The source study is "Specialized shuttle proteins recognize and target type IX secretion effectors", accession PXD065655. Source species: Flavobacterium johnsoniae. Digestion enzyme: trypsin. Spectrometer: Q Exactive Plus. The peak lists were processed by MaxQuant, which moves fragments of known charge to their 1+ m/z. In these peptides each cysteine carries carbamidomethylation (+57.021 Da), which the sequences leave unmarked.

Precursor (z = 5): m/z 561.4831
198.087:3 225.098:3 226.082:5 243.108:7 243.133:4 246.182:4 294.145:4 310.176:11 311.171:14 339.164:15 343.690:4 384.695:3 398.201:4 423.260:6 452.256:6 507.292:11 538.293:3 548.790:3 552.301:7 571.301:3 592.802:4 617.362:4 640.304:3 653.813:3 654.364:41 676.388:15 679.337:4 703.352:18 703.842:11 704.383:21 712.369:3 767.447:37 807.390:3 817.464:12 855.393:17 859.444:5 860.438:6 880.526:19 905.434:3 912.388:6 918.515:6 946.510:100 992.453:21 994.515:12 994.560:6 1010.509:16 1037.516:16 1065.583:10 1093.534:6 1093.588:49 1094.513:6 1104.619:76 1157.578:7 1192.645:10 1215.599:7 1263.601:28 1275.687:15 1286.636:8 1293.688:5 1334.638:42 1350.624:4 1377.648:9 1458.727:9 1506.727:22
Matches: no confident match
Neutral mass: 2802.379 Da